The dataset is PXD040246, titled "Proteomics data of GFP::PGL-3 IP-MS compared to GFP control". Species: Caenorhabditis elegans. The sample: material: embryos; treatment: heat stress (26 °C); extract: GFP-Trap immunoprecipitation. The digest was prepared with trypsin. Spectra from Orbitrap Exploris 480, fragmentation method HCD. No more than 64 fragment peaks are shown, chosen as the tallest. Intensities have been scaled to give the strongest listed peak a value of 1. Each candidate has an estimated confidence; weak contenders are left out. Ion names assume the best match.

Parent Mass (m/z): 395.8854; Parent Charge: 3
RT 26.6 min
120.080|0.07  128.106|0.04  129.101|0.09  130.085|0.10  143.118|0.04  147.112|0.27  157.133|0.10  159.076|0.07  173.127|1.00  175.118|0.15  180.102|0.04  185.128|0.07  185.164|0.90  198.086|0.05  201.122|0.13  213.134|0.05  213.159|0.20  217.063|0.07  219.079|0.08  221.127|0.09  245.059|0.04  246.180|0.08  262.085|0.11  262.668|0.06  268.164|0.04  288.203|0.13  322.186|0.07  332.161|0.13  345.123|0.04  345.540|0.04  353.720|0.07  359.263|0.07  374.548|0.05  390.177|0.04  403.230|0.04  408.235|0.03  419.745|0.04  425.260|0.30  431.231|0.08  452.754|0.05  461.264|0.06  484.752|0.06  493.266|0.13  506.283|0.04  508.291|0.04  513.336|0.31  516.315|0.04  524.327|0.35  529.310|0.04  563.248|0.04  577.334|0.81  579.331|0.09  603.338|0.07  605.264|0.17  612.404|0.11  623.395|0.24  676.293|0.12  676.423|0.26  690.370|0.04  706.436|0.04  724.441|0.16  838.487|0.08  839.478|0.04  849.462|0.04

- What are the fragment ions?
  * 175.118 = y1
* 288.203 = y2
* 425.260 = y3
* 213.134 = y3++
* 524.327 = y4
* 262.668 = y4++
* 623.395 = y5
* 724.441 = y6
* 838.487 = y7
* 419.745 = y7++
* 493.266 = y8++
* 201.122 = b2
* 563.248 = b5
* 408.235 = y3-NH3
* 706.436 = y6-H2O
* 353.720 = y6-H2O++
* 461.264 = y8-CH4SO++
* 484.752 = y8-NH3++
* 173.127 = a2
* 374.548 = precursor-CH4SO+++

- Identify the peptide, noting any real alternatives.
  SLM[Oxidation]NTVVHLR
Confidence: confident

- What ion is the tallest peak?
  m/z 173.127 = a2; the first 2 residues (SL), charge 1+, minus CO.